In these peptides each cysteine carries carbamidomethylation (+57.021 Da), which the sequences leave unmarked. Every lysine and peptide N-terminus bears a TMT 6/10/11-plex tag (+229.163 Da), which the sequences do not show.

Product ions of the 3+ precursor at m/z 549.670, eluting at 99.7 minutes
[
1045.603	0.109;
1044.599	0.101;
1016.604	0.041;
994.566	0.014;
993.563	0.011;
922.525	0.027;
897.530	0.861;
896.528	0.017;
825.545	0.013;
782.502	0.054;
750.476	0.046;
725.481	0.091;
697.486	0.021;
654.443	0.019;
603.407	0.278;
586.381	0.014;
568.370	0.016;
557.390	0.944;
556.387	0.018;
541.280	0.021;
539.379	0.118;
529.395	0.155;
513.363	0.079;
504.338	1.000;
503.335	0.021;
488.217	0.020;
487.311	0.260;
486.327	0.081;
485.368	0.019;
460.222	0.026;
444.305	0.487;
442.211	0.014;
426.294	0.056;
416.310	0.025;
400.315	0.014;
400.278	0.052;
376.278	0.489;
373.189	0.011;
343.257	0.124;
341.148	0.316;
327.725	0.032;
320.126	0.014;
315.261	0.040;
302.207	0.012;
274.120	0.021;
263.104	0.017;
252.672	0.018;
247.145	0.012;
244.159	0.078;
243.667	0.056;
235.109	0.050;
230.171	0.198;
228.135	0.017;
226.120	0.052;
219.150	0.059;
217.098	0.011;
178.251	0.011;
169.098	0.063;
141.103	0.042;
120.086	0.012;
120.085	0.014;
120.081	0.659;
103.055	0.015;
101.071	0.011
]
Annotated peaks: 101.071 (Q immonium), 120.081 (F immonium), 141.103 (internal-PA-28), 169.098 (internal-PA), 219.150 (internal-FV-28), 226.120 (internal-PAG), 228.135 (internal-VQ), 230.171 (tag ion), 235.109 (internal-DF-28), 244.159 (y2-17^2+), 247.145 (internal-FV), 252.672 (y2^2+), 263.104 (internal-DF), 302.207 (y3^2+), 315.261 (a1), 320.126 (internal-GDF), 341.148 (internal-PAGD), 343.257 (b1), 376.278 (y1), 416.310 (a2), 426.294 (b2-18), 444.305 (b2), 486.327 (y2-18), 487.311 (y2-17), 488.217 (internal-PAGDF), 504.338 (y2), 529.395 (a3), 539.379 (b3-18), 557.390 (b3), 586.381 (y3-17), 603.407 (y3), 654.443 (b4), 697.486 (a5), 725.481 (b5), 750.476 (y4), 782.502 (b6), 897.530 (b7), 922.525 (y6), 993.563 (y7), 994.566 (y7 13C), 1016.604 (a8), 1044.599 (b8), 1045.603 (b8 13C)
Sequence: LTIPAGDFVQK, near certain
PTMs: only the fixed ones
Formula: C71[13C]8H129N15[15N]2O20
Calculated monoisotopic mass: 1645.9809 Da
Share of listed intensity explained: 93%
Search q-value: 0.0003
Source protein: Flagellar hook protein FlgE (Dhaf_4124, B8FTP1)
Protein positions: 242-252
Order taken from the database: none

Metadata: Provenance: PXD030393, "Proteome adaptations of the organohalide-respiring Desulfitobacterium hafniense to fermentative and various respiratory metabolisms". Material from Desulfitobacterium hafniense DCB-2 was analysed. Conditions of this sample: strain: DCB-2; material: cells; extract: OFF-Gel peptide fraction; fraction: 05. Protein cleavage by trypsin. MS2 spectra: HCD, acquired on Orbitrap Fusion Lumos.